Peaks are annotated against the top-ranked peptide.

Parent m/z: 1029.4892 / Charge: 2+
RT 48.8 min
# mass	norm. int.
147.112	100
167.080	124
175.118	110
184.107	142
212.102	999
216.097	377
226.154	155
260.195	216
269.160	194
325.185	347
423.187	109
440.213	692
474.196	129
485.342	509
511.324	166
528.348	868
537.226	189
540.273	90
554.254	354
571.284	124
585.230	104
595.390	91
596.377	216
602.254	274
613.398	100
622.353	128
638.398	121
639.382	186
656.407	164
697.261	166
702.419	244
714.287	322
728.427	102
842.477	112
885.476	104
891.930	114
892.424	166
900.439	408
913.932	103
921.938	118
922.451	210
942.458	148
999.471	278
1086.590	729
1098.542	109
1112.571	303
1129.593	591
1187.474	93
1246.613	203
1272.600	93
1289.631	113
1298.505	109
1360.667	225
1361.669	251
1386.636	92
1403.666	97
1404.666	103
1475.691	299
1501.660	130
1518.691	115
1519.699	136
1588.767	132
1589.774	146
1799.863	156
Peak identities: y1+ = 147.112 | y2+ = 260.195 | y4+ = 528.348 | y5+ = 656.407 | y7+ = 885.476 | y9+ = 1129.593 | y10+ = 1289.631 | y11+ = 1403.666 | y12+ = 1518.691 | y15++ = 921.938 | b2+ = 216.097 | b5+ = 540.273 | y4-NH3+ = 511.324 | y5-NH3+ = 639.382 | y9-NH3+ = 1112.571 | y10-NH3+ = 1272.600 | y11-NH3+ = 1386.636 | y12-NH3+ = 1501.660 | internal-PNL = 325.185 | internal-PNLD = 440.213 | internal-PFND = 474.196 | internal-PNLDN = 554.254 | internal-PFNDQ = 602.254 | internal-PNLDNC(cam) = 714.287 | y11+ isotope = 1404.666 | y12+ isotope = 1519.699
Hits:
  SQPNLDNC(cam)PFNDQPK(carb)LK - 0.65

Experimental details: The sample was sourced from Homo sapiens. Recorded for this sample: material: saliva. The digestion used trypsin. Setup: Q Exactive, HCD.